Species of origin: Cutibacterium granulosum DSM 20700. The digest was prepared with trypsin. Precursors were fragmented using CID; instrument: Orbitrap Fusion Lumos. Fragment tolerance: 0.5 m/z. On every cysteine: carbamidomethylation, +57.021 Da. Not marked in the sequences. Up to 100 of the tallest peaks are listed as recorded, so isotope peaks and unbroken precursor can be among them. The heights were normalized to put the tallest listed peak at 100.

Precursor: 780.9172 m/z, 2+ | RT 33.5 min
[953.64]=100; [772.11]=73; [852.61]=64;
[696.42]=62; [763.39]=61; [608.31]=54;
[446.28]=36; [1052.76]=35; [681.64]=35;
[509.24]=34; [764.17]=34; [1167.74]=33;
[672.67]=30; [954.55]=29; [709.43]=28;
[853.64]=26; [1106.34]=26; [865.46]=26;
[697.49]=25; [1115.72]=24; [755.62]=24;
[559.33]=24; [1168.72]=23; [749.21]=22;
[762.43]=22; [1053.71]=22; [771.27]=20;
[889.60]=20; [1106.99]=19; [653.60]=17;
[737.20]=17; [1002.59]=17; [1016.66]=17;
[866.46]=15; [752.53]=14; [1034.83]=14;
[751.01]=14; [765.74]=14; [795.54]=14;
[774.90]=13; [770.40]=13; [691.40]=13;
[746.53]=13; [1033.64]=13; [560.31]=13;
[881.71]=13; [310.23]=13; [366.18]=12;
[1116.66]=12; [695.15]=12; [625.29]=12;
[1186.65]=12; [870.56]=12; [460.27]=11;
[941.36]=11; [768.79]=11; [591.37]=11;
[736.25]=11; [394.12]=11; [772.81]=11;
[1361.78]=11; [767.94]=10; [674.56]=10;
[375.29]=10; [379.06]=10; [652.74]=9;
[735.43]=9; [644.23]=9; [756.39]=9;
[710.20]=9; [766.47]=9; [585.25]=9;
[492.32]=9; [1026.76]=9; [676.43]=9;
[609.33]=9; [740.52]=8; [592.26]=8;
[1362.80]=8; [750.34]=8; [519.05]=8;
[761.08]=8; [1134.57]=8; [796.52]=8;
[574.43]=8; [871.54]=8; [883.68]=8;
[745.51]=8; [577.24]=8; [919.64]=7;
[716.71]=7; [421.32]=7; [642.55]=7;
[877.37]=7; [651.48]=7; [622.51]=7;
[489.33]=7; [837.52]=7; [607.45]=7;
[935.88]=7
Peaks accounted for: [(375.29, "y3 +LSR"), (446.28, "y4 +A"), (559.33, "y5 +L"), (696.42, "y6 +H"), (795.54, "y7 +V"), (852.61, "y8 +G"), (953.64, "y9 +T"), (1052.76, "y10 +V"), (1167.74, "y11 +D"), (1361.78, "y13 +GH"), (681.64, "y13^2"), (745.51, "y14^2 +Q"), (394.12, "b4"), (509.24, "b5 +D"), (608.31, "b6 +V"), (709.43, "b7 +T"), (766.47, "b8 +G"), (865.46, "b9 +V"), (1002.59, "b10 +H"), (1115.72, "b11 +L"), (1186.65, "b12 +A"), (492.32, "b5-NH3"), (591.37, "b6-NH3"), (691.40, "b7-H2O"), (366.18, "a4"), (837.52, "a9"), (772.11, "prec-H2O^2"), (609.33, "b6 13C"), (697.49, "y6 13C"), (796.52, "y7 13C"), (853.64, "y8 13C"), (866.46, "b9 13C"), (954.55, "y9 13C"), (1053.71, "y10 13C"), (1116.66, "b11 13C"), (1168.72, "y11 13C"), (1362.80, "y13 13C")]
Call: AQGHDVTGVHLALSR
Confidence: 99%
Modified residues: none; Bonds covered: 11 of 14; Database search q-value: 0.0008; Protein's organism: Cutibacterium granulosum; Order taken from the database: G3-H4, L13-R15